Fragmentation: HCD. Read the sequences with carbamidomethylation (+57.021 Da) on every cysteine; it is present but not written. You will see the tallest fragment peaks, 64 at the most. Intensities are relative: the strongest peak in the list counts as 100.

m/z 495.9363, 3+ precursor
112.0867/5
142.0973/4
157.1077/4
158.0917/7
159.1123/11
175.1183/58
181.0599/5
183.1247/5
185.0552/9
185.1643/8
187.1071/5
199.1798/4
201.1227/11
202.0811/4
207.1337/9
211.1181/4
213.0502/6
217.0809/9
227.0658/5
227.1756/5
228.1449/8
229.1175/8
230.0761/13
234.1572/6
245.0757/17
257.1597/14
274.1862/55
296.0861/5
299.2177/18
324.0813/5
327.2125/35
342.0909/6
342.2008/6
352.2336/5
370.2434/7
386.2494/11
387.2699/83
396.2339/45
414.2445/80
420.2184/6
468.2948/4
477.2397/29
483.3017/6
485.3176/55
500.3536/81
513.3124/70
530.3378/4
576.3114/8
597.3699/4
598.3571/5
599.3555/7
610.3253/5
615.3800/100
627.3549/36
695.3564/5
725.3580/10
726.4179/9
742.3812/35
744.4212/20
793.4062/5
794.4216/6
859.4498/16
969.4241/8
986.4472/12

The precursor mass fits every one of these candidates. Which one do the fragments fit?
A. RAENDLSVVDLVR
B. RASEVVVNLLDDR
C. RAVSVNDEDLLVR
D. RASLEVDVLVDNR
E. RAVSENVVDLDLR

Answer: C, RAVSVNDEDLLVR. Matching the b and y ions to the spectrum gives 4 for A, 3 for B, 15 for C, 3 for D and 4 for E.

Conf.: very strong
Matched peaks: y1 at 175.12, y2 at 274.19, y3 at 387.27, y4 at 500.35, y5 at 615.38, y6 at 744.42, y7 at 859.45, b2 at 228.14, b3 at 327.21, b4 at 414.24, b5 at 513.31, b5^2+ at 257.16, b6 at 627.35, b7 at 742.38, b9 at 986.45, y1-H2O at 157.11, y1-NH3 at 158.09, y3-NH3 at 370.24, y5-H2O at 597.37, y5-NH3 at 598.36, y6-H2O at 726.42, b2-NH3 at 211.12, b4-H2O at 396.23, b6-NH3 at 610.33, b7-NH3 at 725.36, b9-NH3 at 969.42, a3 at 299.22, a4 at 386.25, a5 at 485.32, a6 at 599.36, internal VS-CO at 159.11, internal VS at 187.11, internal LL-CO at 199.18, internal DL-CO at 201.12, internal ND-CO at 202.08, internal DE-CO at 217.08, internal DE-H2O at 227.07, internal LL at 227.18, internal DL at 229.12, internal ND at 230.08, internal DE at 245.08, internal DLL at 342.20, immonium R-NH3 at 112.09